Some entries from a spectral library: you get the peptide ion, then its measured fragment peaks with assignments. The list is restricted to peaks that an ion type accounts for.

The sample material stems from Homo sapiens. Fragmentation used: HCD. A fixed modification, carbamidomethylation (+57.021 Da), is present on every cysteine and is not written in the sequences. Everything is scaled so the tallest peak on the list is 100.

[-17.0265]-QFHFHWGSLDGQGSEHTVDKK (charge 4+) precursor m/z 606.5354
m/z:1300.61, abundance:8, assignment:y12
m/z:1238.53, abundance:6, assignment:b10
m/z:1010.42, abundance:10, assignment:b8
m/z:1000.50, abundance:18, assignment:y9
m/z:992.41, abundance:16, assignment:b8-18
m/z:943.48, abundance:6, assignment:y8
m/z:923.39, abundance:11, assignment:b7
m/z:866.37, abundance:11, assignment:b6
m/z:779.38, abundance:7, assignment:y15^2
m/z:740.82, abundance:7, assignment:b13^2
m/z:727.41, abundance:15, assignment:y6
m/z:680.29, abundance:65, assignment:b5
m/z:652.30, abundance:37, assignment:a5
m/z:650.81, abundance:12, assignment:y12^2
m/z:648.28, abundance:14, assignment:b11^2
m/z:642.30, abundance:6, assignment:y12-17^2
m/z:619.77, abundance:18, assignment:b10^2
m/z:593.30, abundance:15, assignment:y11^2
m/z:590.35, abundance:20, assignment:y5
m/z:562.26, abundance:8, assignment:b9^2
m/z:553.25, abundance:6, assignment:b9-18^2
m/z:543.23, abundance:43, assignment:b4
m/z:515.24, abundance:15, assignment:a4
m/z:505.72, abundance:38, assignment:b8^2
m/z:500.76, abundance:7, assignment:y9^2
m/z:496.71, abundance:35, assignment:b8-18^2
m/z:489.30, abundance:11, assignment:y4
m/z:462.20, abundance:33, assignment:b7^2
m/z:453.21, abundance:12, assignment:int(HTVD)
m/z:433.69, abundance:13, assignment:b6^2
m/z:396.17, abundance:55, assignment:b3
m/z:390.23, abundance:12, assignment:y3
m/z:368.17, abundance:16, assignment:a3
m/z:364.21, abundance:8, assignment:y6^2
m/z:340.65, abundance:11, assignment:b5^2
m/z:331.14, abundance:7, assignment:int(WGS)
m/z:285.13, abundance:24, assignment:int(FH)
m/z:275.21, abundance:63, assignment:y2
m/z:258.18, abundance:7, assignment:y2-17
m/z:257.20, abundance:10, assignment:y2-18
m/z:257.14, abundance:11, assignment:int(FH-28)
m/z:244.13, abundance:15, assignment:int(DK)
m/z:239.11, abundance:7, assignment:int(HT)
m/z:231.11, abundance:13, assignment:a2
m/z:201.12, abundance:12, assignment:int(SL)
m/z:186.09, abundance:11, assignment:int(GQ)
m/z:173.13, abundance:23, assignment:int(SL-28)
m/z:159.09, abundance:79, assignment:immonium W
m/z:158.09, abundance:7, assignment:int(GQ-28)
m/z:147.11, abundance:54, assignment:y1
m/z:130.09, abundance:32, assignment:y1-17
m/z:129.10, abundance:100, assignment:y1-18
m/z:120.08, abundance:39, assignment:immonium F
Confidence: 99%

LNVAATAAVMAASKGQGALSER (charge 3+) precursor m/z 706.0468
m/z:1475.78, abundance:4, assignment:y15
m/z:1404.72, abundance:6, assignment:y14
m/z:1305.66, abundance:17, assignment:y13
m/z:1174.62, abundance:18, assignment:y12
m/z:1103.59, abundance:16, assignment:y11
m/z:1032.55, abundance:15, assignment:y10
m/z:1002.02, abundance:5, assignment:y21^2
m/z:945.00, abundance:41, assignment:y20^2
m/z:935.99, abundance:4, assignment:y20-18^2
m/z:895.47, abundance:62, assignment:y19^2
m/z:886.46, abundance:8, assignment:y19-18^2
m/z:859.95, abundance:49, assignment:y18^2
m/z:851.44, abundance:6, assignment:y18-17^2
m/z:850.95, abundance:5, assignment:y18-18^2
m/z:824.43, abundance:39, assignment:y17^2
m/z:817.42, abundance:31, assignment:y8
m/z:773.91, abundance:20, assignment:y16^2
m/z:760.40, abundance:4, assignment:y7
m/z:738.39, abundance:15, assignment:y15^2
m/z:702.87, abundance:10, assignment:y14^2
m/z:653.34, abundance:10, assignment:y13^2
m/z:632.34, abundance:7, assignment:y6
m/z:587.81, abundance:7, assignment:y12^2
m/z:469.28, abundance:4, assignment:b5
m/z:452.25, abundance:2, assignment:b5-17
m/z:398.24, abundance:7, assignment:b4
m/z:391.20, abundance:7, assignment:y3
m/z:381.21, abundance:4, assignment:b4-17
m/z:356.19, abundance:5, assignment:int(NVAA)
m/z:343.20, abundance:3, assignment:int(VAAT)
m/z:327.20, abundance:26, assignment:b3
m/z:315.17, abundance:5, assignment:int(AATA)
m/z:285.16, abundance:10, assignment:int(NVA)
m/z:244.13, abundance:5, assignment:y4-17^2
m/z:242.15, abundance:4, assignment:int(VAA)
m/z:228.14, abundance:100, assignment:b2
m/z:214.12, abundance:5, assignment:int(NV)
m/z:211.11, abundance:14, assignment:b2-17
m/z:200.14, abundance:7, assignment:a2
m/z:186.12, abundance:7, assignment:int(KG)
m/z:175.12, abundance:6, assignment:y1
m/z:171.11, abundance:5, assignment:int(VA)
m/z:143.12, abundance:4, assignment:int(VA-28)
Confidence: 99%

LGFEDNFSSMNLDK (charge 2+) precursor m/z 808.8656
m/z:1503.65, abundance:9, assignment:y13
m/z:1446.63, abundance:5, assignment:y12
m/z:1299.55, abundance:29, assignment:y11
m/z:1282.53, abundance:8, assignment:y11-17
m/z:1281.54, abundance:6, assignment:y11-18
m/z:1170.51, abundance:47, assignment:y10
m/z:1153.48, abundance:5, assignment:y10-17
m/z:1152.50, abundance:2, assignment:y10-18
m/z:1055.48, abundance:28, assignment:y9
m/z:941.44, abundance:35, assignment:y8
m/z:924.41, abundance:3, assignment:y8-17
m/z:910.39, abundance:3, assignment:b8
m/z:893.37, abundance:2, assignment:b8-17
m/z:823.37, abundance:5, assignment:b7
m/z:806.34, abundance:4, assignment:b7-17
m/z:794.37, abundance:82, assignment:y7
m/z:777.35, abundance:6, assignment:y7-17
m/z:776.37, abundance:3, assignment:y7-18
m/z:707.34, abundance:30, assignment:y6
m/z:690.31, abundance:3, assignment:y6-17
m/z:676.29, abundance:4, assignment:b6
m/z:659.27, abundance:11, assignment:b6-17
m/z:620.31, abundance:13, assignment:y5
m/z:603.28, abundance:2, assignment:y5-17
m/z:562.25, abundance:10, assignment:b5
m/z:544.24, abundance:4, assignment:b5-18
m/z:534.26, abundance:3, assignment:a5
m/z:506.19, abundance:3, assignment:int(FEDN)
m/z:489.27, abundance:22, assignment:y4
m/z:474.20, abundance:2, assignment:int(MNLD)
m/z:472.24, abundance:5, assignment:y4-17
m/z:449.17, abundance:6, assignment:int(GFED)
m/z:447.22, abundance:9, assignment:b4
m/z:420.15, abundance:3, assignment:int(SSMN)
m/z:419.23, abundance:7, assignment:a4
m/z:392.15, abundance:9, assignment:int(FED)
m/z:377.15, abundance:3, assignment:int(DNF)
m/z:375.22, abundance:12, assignment:y3
m/z:359.12, abundance:3, assignment:int(EDN)
m/z:343.16, abundance:2, assignment:int(NLD)
m/z:341.11, abundance:6, assignment:int(EDN-18)
m/z:334.14, abundance:7, assignment:int(GFE)
m/z:318.18, abundance:18, assignment:b3
m/z:277.12, abundance:18, assignment:int(FE)
m/z:262.14, abundance:27, assignment:y2
m/z:262.12, abundance:2, assignment:int(NF)
m/z:249.12, abundance:13, assignment:int(FE-28)
m/z:245.08, abundance:3, assignment:int(ED)
m/z:244.13, abundance:2, assignment:y2-18
m/z:230.08, abundance:3, assignment:int(DN)
m/z:228.13, abundance:4, assignment:int(NL)
m/z:205.10, abundance:14, assignment:int(GF)
m/z:177.10, abundance:14, assignment:int(GF-28)
m/z:171.11, abundance:9, assignment:b2
m/z:147.11, abundance:12, assignment:y1
m/z:143.12, abundance:3, assignment:a2
m/z:130.09, abundance:6, assignment:y1-17
m/z:129.10, abundance:12, assignment:y1-18
m/z:120.08, abundance:100, assignment:immonium F
Confidence: 99%